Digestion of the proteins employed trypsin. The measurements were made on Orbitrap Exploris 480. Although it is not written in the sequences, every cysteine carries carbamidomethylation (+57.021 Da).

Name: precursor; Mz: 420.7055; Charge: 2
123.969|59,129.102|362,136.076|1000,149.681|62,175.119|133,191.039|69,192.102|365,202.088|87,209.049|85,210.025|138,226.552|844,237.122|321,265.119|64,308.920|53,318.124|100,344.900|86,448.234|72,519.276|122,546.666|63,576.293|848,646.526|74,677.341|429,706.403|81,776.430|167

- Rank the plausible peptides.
    YTGALCR (high, 99%)

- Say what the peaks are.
  Y immonium = 136.076 | y1 = 175.119 | a2 = 237.122 | b2 = 265.119 | y2-NH3 = 318.124 | y3 = 448.234 | y4 = 519.276 | y5 = 576.293 | y6 = 677.341

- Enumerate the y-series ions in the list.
  y1, y3, y4, y5 and y6.

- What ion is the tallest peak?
  m/z: 136.076 | Ion: Y immonium | Description: the immonium ion of tyrosine